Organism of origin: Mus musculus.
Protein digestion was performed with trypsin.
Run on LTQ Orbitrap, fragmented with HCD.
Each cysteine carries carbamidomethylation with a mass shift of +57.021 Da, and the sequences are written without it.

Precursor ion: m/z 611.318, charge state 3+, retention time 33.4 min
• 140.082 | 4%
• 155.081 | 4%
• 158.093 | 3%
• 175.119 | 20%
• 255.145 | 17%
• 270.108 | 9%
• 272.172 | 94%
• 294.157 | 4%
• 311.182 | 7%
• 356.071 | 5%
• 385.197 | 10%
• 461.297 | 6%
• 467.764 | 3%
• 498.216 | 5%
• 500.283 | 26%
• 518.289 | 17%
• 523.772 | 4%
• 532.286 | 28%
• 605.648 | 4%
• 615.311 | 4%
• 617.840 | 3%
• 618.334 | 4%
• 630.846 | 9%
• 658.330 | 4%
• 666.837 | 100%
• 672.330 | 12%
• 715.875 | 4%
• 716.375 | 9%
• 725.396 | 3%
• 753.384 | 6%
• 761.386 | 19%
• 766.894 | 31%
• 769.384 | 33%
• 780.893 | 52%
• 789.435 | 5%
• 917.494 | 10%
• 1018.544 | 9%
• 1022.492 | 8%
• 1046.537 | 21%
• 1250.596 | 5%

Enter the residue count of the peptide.
Length: 17 residues.

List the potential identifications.
GPRPIREAGEPGDVEPR, very high

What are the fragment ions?
b_2 (155.081); y_1-NH3 (158.093); y_1 (175.119); y_2-NH3 (255.145); int(PGD) (270.108); y_2 (272.172); b_3-NH3 (294.157); b_3 (311.182); y_7^2 (385.197); b_9^2 (467.764); int(PGDVE) (498.216); y_4 (500.283); b_10-NH3^2 (523.772); b_10^2 (532.286); precursor-NH3^3 (605.648); y_5 (615.311); b_13-NH3^2 (658.330); b_13^2 (666.837); y_6 (672.330); b_14^2 (716.375); y_14^2 (761.386); y_7 (769.384); b_15^2 (780.893); b_7-NH3 (789.435); b_9-NH3 (917.494); b_10-NH3 (1046.537)